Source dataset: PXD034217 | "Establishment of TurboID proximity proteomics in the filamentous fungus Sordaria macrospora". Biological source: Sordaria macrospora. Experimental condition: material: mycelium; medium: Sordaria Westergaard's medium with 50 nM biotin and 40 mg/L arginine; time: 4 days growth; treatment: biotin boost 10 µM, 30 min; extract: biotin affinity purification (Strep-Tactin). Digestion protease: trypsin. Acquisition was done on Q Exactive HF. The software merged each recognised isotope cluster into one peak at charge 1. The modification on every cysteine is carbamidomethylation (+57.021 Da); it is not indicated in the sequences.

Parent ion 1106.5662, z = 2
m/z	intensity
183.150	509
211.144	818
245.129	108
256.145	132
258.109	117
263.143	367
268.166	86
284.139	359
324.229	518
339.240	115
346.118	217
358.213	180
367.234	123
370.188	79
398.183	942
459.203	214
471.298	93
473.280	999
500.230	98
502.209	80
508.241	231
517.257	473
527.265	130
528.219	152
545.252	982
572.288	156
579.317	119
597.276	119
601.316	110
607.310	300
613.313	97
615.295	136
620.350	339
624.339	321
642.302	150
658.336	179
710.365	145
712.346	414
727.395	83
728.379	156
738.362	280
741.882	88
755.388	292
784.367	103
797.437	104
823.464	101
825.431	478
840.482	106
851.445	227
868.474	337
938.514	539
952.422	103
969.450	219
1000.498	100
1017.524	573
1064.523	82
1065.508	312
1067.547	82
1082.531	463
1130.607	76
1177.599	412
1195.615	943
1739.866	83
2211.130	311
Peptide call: QEPLGVCGQIIPWNFPLLM (almost certain, 99%)
PTMs: only the fixed ones | Explained intensity: 58% | Bond coverage: 9 of 18 | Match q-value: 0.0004 | Source protein: Aldehyde dehydrogenase (SMACR_08869, A0A8S8ZEQ2)
Identified fragments:
263.143	y2
473.280	y4
620.350	y5
1017.524	y8
1130.607	y9
258.109	b2
624.339	b6
784.367	b7
969.450	b9
1082.531	b10
1195.615	b11
1739.866	b15
1000.498	y8-NH3
508.241	b5-NH3
607.310	b6-NH3
952.422	b9-NH3
1064.523	b10-H2O
1065.508	b10-NH3
1177.599	b11-H2O
268.166	internal-PLG
324.229	internal-IIP
346.118	internal-CGQ
358.213	internal-FPL
367.234	internal-PLGV
398.183	internal-PWN
459.203	internal-CGQI
471.298	internal-FPLL
527.265	internal-PLGVC
545.252	internal-PWNF
642.302	internal-PWNFP
755.388	internal-PWNFPL